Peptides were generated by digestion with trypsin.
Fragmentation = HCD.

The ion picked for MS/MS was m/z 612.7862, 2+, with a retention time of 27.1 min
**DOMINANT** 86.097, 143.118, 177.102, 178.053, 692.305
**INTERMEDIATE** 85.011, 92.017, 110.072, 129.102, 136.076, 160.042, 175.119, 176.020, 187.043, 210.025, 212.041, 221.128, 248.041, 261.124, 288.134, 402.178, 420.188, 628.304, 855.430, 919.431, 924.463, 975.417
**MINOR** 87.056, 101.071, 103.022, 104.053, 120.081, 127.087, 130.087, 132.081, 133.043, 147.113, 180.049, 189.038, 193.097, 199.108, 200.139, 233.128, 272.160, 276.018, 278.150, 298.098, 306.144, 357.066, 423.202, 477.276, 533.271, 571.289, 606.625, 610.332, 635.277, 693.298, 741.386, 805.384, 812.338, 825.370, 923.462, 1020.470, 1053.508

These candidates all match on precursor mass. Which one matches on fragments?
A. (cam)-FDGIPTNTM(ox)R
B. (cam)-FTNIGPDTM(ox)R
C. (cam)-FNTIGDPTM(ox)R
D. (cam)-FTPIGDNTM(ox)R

B
b and y ions with a match: 3 for A, 10 for B, 8 for C and 5 for D.

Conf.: 0.85
Fragment ions: L/I immonium 86.097, N immonium 87.056, M immonium 104.053, F immonium 120.081, y1+ 175.119, a1+ 177.102, a2+ 278.150, b2-H2O+ 288.134, b2+ 306.144, b3-H2O+ 402.178, b3+ 420.188, y3+ 423.202, b4+ 533.271, y6-CH4SO+ 628.304, y5+ 635.277, y6+ 692.305, y7-CH4SO+ 741.386, y7+ 805.384, y8-CH4SO+ 855.430, y8+ 919.431, y9+ 1020.470